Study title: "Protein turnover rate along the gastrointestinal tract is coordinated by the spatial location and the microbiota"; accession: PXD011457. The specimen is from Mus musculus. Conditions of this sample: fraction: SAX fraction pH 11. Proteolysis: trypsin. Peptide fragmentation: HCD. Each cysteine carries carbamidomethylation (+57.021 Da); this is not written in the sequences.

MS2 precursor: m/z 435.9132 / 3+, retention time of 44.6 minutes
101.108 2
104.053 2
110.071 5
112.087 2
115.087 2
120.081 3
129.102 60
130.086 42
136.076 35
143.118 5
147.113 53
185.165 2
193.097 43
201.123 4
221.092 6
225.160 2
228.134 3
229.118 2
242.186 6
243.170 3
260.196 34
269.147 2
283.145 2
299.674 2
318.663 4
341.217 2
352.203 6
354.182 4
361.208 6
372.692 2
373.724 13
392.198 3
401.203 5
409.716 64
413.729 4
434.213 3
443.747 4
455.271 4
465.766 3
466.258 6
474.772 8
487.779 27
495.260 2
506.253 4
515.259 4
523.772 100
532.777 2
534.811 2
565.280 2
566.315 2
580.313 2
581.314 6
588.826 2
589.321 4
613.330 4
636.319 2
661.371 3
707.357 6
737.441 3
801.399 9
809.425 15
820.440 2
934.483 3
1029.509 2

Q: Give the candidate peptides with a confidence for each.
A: GYGRIRDIDLK - 99%

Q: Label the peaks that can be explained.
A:
b9++: 523.772
b7++: 409.716
y1-H2O: 129.102
y1: 147.113
a2: 193.097
y1-NH3: 130.086
immonium Y: 136.076
y2: 260.196
b7-NH3: 801.399
b8++: 466.258
b2: 221.092
y2-H2O: 242.186
b6++: 352.203
b7-NH3++: 401.203
int. DI-CO: 201.123
b9-NH3++: 515.259
b4: 434.213
y2-NH3: 243.170
y9-NH3++: 534.811
immonium K: 101.108
immonium R-NH3: 112.087
b9-NH3: 1029.509
b10++: 580.313
int. DI: 229.118

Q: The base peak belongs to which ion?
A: Ion: b9++. m/z: 523.772. Corresponds to the first 9 residues (GYGRIRDID), charge 2+.

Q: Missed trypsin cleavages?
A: 2 missed, following R4 and R6.

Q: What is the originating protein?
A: Serine/arginine-rich splicing factor 5 (Srsf5, O35326), residues 26 to 36.